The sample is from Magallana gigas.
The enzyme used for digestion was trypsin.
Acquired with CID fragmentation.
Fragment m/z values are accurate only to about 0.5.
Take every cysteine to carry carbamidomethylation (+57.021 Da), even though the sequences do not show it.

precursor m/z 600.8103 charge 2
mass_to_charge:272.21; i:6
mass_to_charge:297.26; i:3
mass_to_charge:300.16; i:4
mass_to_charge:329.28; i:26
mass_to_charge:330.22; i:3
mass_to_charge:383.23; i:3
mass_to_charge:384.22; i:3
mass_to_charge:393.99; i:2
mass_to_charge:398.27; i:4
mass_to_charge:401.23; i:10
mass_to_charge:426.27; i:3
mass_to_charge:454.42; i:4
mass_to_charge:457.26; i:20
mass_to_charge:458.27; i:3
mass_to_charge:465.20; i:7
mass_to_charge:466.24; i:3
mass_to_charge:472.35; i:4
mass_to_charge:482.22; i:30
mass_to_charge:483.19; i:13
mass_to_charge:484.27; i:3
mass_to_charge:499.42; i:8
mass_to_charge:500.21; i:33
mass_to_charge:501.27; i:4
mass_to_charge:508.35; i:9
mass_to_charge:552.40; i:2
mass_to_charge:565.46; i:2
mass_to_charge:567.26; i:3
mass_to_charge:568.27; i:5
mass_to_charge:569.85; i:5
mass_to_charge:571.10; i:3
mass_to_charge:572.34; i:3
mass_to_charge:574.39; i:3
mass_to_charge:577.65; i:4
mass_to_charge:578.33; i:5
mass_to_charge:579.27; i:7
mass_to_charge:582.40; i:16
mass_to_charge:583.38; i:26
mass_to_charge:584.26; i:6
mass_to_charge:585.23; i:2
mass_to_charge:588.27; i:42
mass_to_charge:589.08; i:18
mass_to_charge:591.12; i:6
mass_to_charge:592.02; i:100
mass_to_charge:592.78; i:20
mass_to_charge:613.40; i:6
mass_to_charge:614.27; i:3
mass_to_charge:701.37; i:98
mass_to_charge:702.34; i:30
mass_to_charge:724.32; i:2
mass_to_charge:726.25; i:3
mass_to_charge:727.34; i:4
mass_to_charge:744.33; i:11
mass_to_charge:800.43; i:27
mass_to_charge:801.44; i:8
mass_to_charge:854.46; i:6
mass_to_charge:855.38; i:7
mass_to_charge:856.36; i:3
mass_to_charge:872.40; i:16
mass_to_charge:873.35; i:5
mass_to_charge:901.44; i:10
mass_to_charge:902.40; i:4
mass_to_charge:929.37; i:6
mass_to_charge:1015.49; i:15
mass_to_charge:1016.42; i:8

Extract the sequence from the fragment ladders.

With a charge of 2+, the precursor at m/z 600.8103 amounts to 1199.606 Da as a neutral molecule.

Stepping through the y ions from the C-terminus, beginning from water plus a proton (19.018):
y? 329.28: +310.26 = a gap, perhaps F + Y, or M(+15.99) + Y
y? 457.26: +127.98 = K/Q
y? 588.27: +131.01 = M
y? 701.37: +113.10 = L/I
y? 800.43: +99.06 = V
y? 901.44: +101.01 = T
y? 1015.49: +114.05 = N
MH+ exceeds the last y ion by 185.12, corresponding to a gap, perhaps A + N, or G + K/Q

b ladder (N-terminus first), start = proton (1.007):
b? 300.16: +299.15 = a gap, perhaps L/I + W
b? 401.23: +101.07 = T
b? 500.21: +98.98 = V
b? 613.40: +113.19 = L/I
b? 744.33: +130.93 = M
b? 872.40: +128.07 = K/Q
b? 929.37: +56.97 = G
What is left from the last b ion to MH+ less water: 253.23 = a gap, perhaps P + R

Reading, N- to C-terminus: <gap 185.12>NTVLM(K/Q)G<gap 253.23> (unresolved stretches are given as masses). L is written for L/I.

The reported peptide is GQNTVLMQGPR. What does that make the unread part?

185.12 Da is GQ, whose residues add up to 185.080.
253.23 Da is PR, whose residues add up to 253.154.
Peptide mass: 1199.608 Da (calculated).

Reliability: confident, 99%
Assigned peaks: prec-H2O++ (592.02), y_6 (701.37), y_5 (588.27), b_5 (500.21), y_6 iso1 (702.34), b_5-H2O (482.22), y_7 (800.43), y_3 (329.28), y_4 (457.26), y_5 iso1 (589.08), b_8 (872.40), y_9 (1015.49), b_7 (744.33), b_4 (401.23), y_8 (901.44), y_9++ (508.35), y_7 iso1 (801.44), y_9 iso1 (1016.42), b_8-NH3 (855.38), b_9 (929.37), b_6 (613.40), b_8-H2O (854.46), b_8 iso1 (873.35), y_8 iso1 (902.40), b_5 iso1 (501.27), b_7-NH3 (727.34), b_3 (300.16), y_4 iso1 (458.27), b_8-NH3 iso1 (856.36), b_7-H2O (726.25), b_4-H2O (383.23), b_6 iso1 (614.27)